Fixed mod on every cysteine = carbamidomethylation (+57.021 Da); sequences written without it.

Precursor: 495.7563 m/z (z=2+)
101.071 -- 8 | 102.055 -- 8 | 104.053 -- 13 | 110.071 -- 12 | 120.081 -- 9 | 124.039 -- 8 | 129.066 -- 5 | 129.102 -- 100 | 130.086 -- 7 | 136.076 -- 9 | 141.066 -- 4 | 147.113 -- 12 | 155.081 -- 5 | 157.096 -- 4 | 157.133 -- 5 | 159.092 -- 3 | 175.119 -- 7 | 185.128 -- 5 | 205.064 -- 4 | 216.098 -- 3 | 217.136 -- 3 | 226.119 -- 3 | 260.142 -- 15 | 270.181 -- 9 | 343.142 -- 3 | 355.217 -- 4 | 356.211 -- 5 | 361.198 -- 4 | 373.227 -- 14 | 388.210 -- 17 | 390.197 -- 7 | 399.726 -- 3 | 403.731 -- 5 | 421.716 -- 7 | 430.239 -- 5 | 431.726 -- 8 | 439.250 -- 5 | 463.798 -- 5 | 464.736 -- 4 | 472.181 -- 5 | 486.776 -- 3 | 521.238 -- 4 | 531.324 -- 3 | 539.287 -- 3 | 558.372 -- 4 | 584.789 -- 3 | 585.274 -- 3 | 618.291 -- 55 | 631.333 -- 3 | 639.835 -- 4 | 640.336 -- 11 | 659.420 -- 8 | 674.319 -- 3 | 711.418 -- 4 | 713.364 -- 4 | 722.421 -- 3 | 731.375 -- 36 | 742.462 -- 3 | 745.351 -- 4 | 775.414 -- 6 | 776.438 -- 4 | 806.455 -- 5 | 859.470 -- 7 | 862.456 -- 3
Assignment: MKLPMNEK - 0.99
Modifications: none
Calculated mass: 989.5038 Da
Mass error: -5.8 ppm
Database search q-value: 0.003
Precursor neutral mass: 989.498 Da
Residues whose order the peaks leave open: N6-E7
Explained peaks:
102.055: imm. E
104.053: imm. M
129.102: y_1-H2O
130.086: y_1-NH3
147.113: y_1
260.142: b_2
343.142: internal PMN
355.217: b_3-H2O
373.227: b_3
390.197: y_3
430.239: y_7(2+)
521.238: y_4
618.291: y_5
713.364: y_6-H2O
731.375: y_6
859.470: y_7

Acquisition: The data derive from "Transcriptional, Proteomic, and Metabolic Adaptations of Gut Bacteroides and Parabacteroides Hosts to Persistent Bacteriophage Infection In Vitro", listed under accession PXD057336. The protease here was trypsin. Spectra were recorded on Orbitrap Exploris 480 using HCD fragmentation.